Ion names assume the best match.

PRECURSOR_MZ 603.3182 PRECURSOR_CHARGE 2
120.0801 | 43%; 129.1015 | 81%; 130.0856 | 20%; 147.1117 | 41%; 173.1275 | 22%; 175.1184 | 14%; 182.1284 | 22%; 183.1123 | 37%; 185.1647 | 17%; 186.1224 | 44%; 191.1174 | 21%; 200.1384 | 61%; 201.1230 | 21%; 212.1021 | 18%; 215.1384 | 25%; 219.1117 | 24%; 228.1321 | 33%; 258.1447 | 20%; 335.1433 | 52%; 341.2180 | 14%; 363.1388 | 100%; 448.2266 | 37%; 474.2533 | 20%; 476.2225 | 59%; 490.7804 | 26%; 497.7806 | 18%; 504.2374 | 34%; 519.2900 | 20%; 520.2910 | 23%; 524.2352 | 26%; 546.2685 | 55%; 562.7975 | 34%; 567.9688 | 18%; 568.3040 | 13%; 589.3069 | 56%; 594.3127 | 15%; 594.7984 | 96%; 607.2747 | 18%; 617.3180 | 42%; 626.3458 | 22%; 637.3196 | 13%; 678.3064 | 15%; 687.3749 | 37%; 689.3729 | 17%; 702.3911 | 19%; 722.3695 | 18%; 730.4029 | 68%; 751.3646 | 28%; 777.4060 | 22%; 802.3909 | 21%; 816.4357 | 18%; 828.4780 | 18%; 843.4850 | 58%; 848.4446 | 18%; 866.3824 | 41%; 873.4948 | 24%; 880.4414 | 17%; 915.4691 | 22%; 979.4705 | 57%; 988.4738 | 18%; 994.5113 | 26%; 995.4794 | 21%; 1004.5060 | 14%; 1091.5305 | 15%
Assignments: {"147.11": "y1 +K", "504.24": "y4 +NNE", "617.32": "y5 +L", "730.40": "y6 +L", "843.49": "y7 +L", "490.78": "y8(2+) +H", "519.29": "y9(2+) +G", "363.14": "b4", "476.22": "b5 +L", "589.31": "b6 +L", "702.39": "b7 +L", "816.44": "b8 +N", "129.10": "y1-18", "130.09": "y1-17", "258.14": "y2-18", "335.14": "a4", "448.23": "a5", "594.31": "parent-18(2+)", "594.80": "parent-17(2+)", "341.22": "internal-LLN"}
Matches: {"AN(-17.03)GHLLLNNEK": "more likely than not, 75%"}

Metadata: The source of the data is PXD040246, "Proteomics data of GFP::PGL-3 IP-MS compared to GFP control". The sample was prepared from Caenorhabditis elegans. Proteins were cut into peptides with trypsin. Setup: Orbitrap Exploris 480, HCD.